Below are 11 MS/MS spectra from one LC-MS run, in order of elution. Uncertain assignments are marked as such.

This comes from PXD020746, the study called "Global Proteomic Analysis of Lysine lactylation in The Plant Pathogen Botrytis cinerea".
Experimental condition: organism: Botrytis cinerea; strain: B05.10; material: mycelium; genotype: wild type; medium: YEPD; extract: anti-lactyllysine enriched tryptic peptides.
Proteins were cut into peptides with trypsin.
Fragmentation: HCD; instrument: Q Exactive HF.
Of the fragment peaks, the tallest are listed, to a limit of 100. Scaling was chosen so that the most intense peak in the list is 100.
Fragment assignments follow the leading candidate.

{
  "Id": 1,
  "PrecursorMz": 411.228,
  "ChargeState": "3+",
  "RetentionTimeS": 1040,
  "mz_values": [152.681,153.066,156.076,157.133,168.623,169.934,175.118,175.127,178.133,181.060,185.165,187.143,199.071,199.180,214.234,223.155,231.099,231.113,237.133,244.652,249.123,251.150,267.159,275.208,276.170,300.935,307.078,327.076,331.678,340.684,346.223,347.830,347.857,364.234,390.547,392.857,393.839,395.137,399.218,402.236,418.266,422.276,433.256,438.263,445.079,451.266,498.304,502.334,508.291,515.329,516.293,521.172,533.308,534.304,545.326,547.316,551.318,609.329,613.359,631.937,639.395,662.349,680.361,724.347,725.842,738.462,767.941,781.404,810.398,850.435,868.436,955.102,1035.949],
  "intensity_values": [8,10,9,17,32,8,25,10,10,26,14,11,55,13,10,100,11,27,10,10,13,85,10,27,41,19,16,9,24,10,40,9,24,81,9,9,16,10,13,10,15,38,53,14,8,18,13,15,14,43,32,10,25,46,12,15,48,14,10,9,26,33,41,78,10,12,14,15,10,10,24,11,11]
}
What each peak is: 275.208 (y2) | 422.276 (y3) | 551.318 (y4) | 680.361 (y5) | 340.684 (y5++) | 781.404 (y6) | 868.436 (y7) | 251.150 (b2) | 364.234 (b3) | 451.266 (b4) | 810.398 (b7) | 533.308 (y4-H2O) | 267.159 (y4-H2O++) | 662.349 (y5-H2O) | 331.678 (y5-H2O++) | 850.435 (y7-H2O) | 346.223 (b3-H2O) | 433.256 (b4-H2O) | 534.304 (b5-H2O) | 223.155 (a2) | 231.099 (TE internal) | 276.170 (FK internal)
Best hit: HIISTEEFKK (near certain)
Precursor neutral mass: 1230.662 Da

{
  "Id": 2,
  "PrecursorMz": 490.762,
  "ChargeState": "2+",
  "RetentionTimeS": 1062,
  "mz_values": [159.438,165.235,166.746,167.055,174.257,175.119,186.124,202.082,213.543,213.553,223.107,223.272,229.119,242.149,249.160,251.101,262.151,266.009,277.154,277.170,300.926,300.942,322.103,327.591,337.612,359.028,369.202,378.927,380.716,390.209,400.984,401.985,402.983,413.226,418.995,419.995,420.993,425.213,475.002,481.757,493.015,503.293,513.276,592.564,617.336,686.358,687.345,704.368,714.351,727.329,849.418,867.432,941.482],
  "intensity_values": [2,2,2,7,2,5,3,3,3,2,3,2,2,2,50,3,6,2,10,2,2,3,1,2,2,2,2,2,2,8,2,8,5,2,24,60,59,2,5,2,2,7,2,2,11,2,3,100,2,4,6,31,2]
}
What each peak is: 175.119 (y1) | 262.151 (y2) | 390.209 (y3) | 503.293 (y4) | 617.336 (y5) | 704.368 (y6) | 867.432 (y7) | 277.154 (b2) | 686.358 (y6-H2O) | 687.345 (y6-NH3) | 849.418 (y7-H2O) | 425.213 (y7-H2O++) | 249.160 (a2) | 481.757 (precursor-H2O++) | 202.082 (SN internal) | 223.107 (YS-CO internal) | 242.149 (IQ internal) | 251.101 (YS internal)
Best hit: IYSNIQSR (near certain)
Precursor neutral mass: 979.509 Da

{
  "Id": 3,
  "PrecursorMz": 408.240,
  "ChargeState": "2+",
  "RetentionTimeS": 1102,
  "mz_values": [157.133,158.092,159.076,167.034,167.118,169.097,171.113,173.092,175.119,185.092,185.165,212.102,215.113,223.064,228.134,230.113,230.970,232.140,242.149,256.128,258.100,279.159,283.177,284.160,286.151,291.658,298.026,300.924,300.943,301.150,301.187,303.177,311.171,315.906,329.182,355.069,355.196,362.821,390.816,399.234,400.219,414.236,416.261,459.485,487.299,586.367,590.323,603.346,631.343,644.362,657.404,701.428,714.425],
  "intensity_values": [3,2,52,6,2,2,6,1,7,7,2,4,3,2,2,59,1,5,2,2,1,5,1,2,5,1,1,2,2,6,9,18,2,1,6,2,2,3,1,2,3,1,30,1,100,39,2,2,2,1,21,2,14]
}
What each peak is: 175.119 (y1) | 232.140 (y2) | 303.177 (y3) | 416.261 (y4) | 487.299 (y5) | 701.428 (y7) | 228.134 (b2) | 329.182 (b3) | 400.219 (b4) | 158.092 (y1-NH3) | 215.113 (y2-NH3) | 286.151 (y3-NH3) | 311.171 (b3-H2O) | 301.187 (a3) | 399.234 (precursor-H2O++) | 173.092 (TA internal) | 242.149 (IAG internal)
Best hit: NITAIAGR (near certain)
Precursor neutral mass: 814.465 Da

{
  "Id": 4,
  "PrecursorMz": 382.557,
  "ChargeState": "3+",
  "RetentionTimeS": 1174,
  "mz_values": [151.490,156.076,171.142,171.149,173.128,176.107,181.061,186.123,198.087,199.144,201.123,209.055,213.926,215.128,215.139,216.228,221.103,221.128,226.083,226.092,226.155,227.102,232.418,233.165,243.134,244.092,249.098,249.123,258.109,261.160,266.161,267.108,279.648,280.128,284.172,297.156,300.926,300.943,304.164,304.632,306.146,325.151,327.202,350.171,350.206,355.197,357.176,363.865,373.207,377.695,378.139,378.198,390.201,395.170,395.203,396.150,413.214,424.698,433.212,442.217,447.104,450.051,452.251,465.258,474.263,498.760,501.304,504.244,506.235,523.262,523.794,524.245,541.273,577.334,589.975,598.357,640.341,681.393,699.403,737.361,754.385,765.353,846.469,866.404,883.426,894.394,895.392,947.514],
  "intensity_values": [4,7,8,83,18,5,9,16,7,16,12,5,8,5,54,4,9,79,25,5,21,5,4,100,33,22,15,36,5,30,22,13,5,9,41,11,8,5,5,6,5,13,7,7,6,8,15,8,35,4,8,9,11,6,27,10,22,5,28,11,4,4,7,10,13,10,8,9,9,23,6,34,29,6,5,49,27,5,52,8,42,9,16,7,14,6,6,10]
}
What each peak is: 373.207 (y3) | 501.304 (y4) | 598.357 (y5) | 699.403 (y6) | 350.206 (y6++) | 846.469 (y7) | 947.514 (y8) | 474.263 (y8++) | 523.794 (y9++) | 199.144 (b2) | 355.197 (y3-H2O) | 681.393 (y6-H2O) | 465.258 (y8-H2O++) | 171.149 (a2) | 327.202 (TPK internal) | 350.171 (TFT internal) | 452.251 (PKPE internal)
Best hit: VVTFTPKPEK (near certain)
Precursor neutral mass: 1144.649 Da
Further peaks fit a co-eluting peptide: FLENVQEHK [z=3] - 261.160 (b2) | 284.172 (y2) | 390.201 (b3) | 413.214 (y3) | 504.244 (b4) | 541.273 (y4) | 640.341 (y5) | 754.385 (y6) | 883.426 (y7)

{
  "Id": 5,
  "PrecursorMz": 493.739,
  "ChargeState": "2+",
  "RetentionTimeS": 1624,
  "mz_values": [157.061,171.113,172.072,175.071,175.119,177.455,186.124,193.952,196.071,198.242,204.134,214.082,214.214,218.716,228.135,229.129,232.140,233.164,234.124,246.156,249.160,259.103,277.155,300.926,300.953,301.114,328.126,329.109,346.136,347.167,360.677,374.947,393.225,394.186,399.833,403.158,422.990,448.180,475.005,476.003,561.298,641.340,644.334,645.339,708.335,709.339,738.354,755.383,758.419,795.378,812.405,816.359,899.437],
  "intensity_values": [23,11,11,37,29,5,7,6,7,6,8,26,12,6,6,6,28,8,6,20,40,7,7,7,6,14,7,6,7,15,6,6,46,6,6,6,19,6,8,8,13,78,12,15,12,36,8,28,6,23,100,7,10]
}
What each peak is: 175.119 (y1) | 246.156 (y2) | 393.225 (y3) | 641.340 (y5) | 755.383 (y6) | 812.405 (y7) | 899.437 (y8) | 175.071 (b2) | 346.136 (b4) | 229.129 (y2-NH3) | 738.354 (y6-NH3) | 795.378 (y7-NH3) | 157.061 (b2-H2O) | 214.082 (b3-H2O) | 328.126 (b4-H2O) | 329.109 (b4-NH3) | 172.072 (GN internal) | 259.103 (SGN internal)
Best hit: SSGNFTFAR (near certain)
Precursor neutral mass: 985.463 Da

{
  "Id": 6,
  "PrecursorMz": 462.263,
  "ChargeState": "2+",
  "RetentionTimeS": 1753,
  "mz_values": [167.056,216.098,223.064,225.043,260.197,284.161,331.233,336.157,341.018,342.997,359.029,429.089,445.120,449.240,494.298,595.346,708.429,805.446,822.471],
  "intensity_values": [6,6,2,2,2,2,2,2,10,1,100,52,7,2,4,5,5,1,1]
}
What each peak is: 260.197 (y2) | 331.233 (y3) | 494.298 (y4) | 595.346 (y5) | 708.429 (y6) | 822.471 (y7) | 216.098 (b2) | 805.446 (y7-NH3)
Best hit: TNLTYALK (very likely)
Precursor neutral mass: 922.511 Da

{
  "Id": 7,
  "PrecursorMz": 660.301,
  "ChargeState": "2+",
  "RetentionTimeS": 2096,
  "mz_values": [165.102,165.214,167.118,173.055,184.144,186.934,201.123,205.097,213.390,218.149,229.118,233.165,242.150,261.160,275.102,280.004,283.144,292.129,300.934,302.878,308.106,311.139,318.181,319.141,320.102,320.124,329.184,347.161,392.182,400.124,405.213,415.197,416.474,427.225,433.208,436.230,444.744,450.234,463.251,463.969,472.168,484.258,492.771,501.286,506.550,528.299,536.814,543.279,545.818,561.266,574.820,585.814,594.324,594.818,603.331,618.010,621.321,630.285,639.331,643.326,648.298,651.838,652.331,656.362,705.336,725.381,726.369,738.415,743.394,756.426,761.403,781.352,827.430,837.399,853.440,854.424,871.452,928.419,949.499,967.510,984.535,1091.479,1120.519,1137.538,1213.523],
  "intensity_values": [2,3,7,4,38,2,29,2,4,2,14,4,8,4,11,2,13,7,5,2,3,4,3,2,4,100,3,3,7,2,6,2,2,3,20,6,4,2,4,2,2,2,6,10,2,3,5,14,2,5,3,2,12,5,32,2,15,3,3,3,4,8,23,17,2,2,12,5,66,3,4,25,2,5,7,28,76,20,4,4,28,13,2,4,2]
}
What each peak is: 218.149 (y2) | 463.251 (y5) | 621.321 (y7) | 781.352 (y8) | 928.419 (y9) | 1091.479 (y10) | 229.118 (b2) | 392.182 (b3) | 201.123 (a2)
Best hit: DIYFC[+57.0215]GTSSAAK (very likely)
Precursor neutral mass: 1318.587 Da

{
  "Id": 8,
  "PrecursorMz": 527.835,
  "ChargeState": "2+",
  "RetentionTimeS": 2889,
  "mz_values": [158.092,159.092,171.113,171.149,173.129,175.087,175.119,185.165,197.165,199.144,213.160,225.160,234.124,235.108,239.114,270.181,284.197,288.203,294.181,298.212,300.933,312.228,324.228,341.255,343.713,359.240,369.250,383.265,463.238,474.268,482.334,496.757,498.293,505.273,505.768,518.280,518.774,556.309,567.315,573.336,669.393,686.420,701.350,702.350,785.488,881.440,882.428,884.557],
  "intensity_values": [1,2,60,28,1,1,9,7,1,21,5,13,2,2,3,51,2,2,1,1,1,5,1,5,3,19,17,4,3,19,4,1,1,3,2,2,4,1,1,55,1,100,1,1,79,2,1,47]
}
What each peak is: 175.119 (y1) | 288.203 (y2) | 359.240 (y3) | 474.268 (y4) | 573.336 (y5) | 686.420 (y6) | 343.713 (y6++) | 785.488 (y7) | 884.557 (y8) | 171.113 (b2) | 270.181 (b3) | 369.250 (b4) | 482.334 (b5) | 158.092 (y1-NH3) | 556.309 (y5-NH3) | 669.393 (y6-NH3) | 341.255 (a4) | 171.149 (VV-CO internal) | 185.165 (VI-CO internal) | 199.144 (VV internal) | 213.160 (VI internal) | 298.212 (VVV internal) | 312.228 (VVI internal)
Best hit: AVVVIVDALR (near certain)
Precursor neutral mass: 1053.655 Da

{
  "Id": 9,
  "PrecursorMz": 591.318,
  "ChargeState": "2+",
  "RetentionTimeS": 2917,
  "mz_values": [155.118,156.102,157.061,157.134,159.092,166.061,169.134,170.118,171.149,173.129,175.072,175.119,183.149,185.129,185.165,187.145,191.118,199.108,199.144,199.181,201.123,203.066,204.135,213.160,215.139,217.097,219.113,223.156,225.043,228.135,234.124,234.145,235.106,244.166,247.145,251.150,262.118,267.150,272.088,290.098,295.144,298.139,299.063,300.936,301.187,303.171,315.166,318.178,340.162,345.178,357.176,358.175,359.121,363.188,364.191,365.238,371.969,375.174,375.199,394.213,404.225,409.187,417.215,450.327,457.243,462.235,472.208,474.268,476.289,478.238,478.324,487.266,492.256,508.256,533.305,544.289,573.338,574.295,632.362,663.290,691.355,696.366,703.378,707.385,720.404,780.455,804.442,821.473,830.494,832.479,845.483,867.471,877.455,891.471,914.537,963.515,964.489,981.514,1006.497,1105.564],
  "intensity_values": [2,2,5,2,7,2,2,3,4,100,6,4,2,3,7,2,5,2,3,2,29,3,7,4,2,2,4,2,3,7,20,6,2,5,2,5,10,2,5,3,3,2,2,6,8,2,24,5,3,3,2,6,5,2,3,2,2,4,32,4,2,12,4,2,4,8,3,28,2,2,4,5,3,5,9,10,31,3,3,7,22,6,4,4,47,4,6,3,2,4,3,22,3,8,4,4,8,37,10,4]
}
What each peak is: 204.135 (y2) | 318.178 (y3) | 375.199 (y4) | 474.268 (y5) | 573.338 (y6) | 720.404 (y7) | 867.471 (y8) | 981.514 (y9) | 201.123 (b2) | 315.166 (b3) | 462.235 (b4) | 358.175 (y4-NH3) | 457.243 (y5-NH3) | 703.378 (y7-NH3) | 964.489 (y9-NH3) | 298.139 (b3-NH3) | 173.129 (a2) | 171.149 (VV-CO internal) | 199.144 (VV internal) | 228.135 (IN internal) | 234.124 (NF-CO internal) | 247.145 (FV internal) | 262.118 (NF internal) | 267.150 (FF-CO internal) | 295.144 (FF internal) | 394.213 (FFV internal) | 409.187 (NFF internal) | 508.256 (NFFV internal)
Best hit: SINFFVVGNGK (near certain)
Precursor neutral mass: 1180.621 Da

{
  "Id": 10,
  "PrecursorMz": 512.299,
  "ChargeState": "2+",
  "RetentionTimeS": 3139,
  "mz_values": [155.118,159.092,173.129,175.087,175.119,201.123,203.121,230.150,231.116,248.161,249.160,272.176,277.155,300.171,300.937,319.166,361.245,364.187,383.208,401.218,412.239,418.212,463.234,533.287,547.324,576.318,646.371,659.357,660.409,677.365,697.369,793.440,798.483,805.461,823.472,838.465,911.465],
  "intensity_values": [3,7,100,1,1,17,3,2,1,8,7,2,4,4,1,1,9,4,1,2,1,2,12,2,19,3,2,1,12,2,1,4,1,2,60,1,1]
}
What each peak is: 248.161 (y2) | 361.245 (y3) | 547.324 (y4) | 660.409 (y5) | 823.472 (y6) | 412.239 (y6++) | 201.123 (b2) | 364.187 (b3) | 230.150 (y2-H2O) | 805.461 (y6-H2O) | 173.129 (a2) | 249.160 (IY-CO internal) | 272.176 (LW-CO internal) | 277.155 (IY internal) | 300.171 (LW internal) | 383.208 (WLT-H2O internal) | 401.218 (WLT internal) | 463.234 (YLW internal) | 576.318 (IYLW internal) | 159.092 (Imm-W)
Best hit: SIYLWLTK (very likely)
Precursor neutral mass: 1022.583 Da

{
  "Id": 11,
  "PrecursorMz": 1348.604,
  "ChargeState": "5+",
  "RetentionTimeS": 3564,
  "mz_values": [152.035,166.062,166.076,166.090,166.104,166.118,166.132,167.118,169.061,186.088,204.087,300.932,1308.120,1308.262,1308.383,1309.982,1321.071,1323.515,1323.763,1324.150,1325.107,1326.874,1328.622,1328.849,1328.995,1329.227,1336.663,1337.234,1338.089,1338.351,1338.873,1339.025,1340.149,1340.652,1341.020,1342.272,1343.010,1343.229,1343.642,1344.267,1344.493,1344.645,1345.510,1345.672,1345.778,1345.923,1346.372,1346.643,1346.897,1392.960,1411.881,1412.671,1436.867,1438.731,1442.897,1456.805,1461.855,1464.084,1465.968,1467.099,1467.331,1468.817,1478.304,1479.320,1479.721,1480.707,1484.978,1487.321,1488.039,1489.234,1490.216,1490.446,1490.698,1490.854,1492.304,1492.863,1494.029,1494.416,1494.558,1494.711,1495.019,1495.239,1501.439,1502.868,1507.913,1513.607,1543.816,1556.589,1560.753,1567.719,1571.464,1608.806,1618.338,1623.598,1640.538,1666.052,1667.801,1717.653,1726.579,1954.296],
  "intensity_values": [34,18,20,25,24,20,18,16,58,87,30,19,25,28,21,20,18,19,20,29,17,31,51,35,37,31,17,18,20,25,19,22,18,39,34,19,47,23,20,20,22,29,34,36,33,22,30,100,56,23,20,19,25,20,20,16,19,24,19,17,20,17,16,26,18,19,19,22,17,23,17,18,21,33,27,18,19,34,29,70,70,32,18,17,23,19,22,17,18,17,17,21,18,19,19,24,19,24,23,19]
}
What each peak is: no assignments
Best hit: unassigned
Precursor neutral mass: 6737.984 Da